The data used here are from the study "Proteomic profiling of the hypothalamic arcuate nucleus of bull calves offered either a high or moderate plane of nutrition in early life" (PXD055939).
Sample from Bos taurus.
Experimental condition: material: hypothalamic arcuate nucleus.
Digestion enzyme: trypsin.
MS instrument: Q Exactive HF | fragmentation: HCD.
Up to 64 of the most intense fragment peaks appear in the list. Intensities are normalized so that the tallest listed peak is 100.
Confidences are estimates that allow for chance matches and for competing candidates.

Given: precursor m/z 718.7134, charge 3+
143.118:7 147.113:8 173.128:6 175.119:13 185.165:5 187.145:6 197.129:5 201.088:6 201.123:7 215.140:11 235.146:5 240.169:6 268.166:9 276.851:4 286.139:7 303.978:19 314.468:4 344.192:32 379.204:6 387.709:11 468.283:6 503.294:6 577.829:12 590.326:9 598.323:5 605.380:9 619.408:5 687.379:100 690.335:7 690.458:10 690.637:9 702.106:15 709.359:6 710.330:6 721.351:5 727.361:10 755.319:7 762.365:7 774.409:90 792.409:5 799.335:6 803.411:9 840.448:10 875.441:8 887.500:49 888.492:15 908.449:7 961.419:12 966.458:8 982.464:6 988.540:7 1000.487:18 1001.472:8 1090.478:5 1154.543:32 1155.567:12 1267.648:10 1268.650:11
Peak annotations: 175.119 is y_1, 503.294 is y_4, 590.326 is y_5, 687.379 is y_6, 344.192 is y_6(2+), 774.409 is y_7, 387.709 is y_7(2+), 887.500 is y_8, 577.829 is y_11(2+), 286.139 is b_3, 598.323 is b_7, 727.361 is b_8, 840.448 is b_9, 1000.487 is b_10, 1154.543 is b_12, 1267.648 is b_13, 709.359 is b_8-18, 982.464 is b_10-18, 143.118 is a_2, 173.128 is int(LS-28), 201.088 is int(AE), 201.123 is int(LS), 268.166 is int(PGL), 468.283 is int(PGLLS), 1268.650 is b_13 M+1
Suggested sequence: LGDAGLAELC[Carbamidomethyl]PGLLSPSSQLR
Reliability: confident, 99%
Precursor mass error: +1.5 ppm
Share of listed intensity explained: 65%
Bonds covered: 12 of 20
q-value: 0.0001
Source protein: Ribonuclease inhibitor (RNH1, A0AAA9SSX1)
Location: 308-328
Species: Bos taurus
Observed mass: 2153.118 Da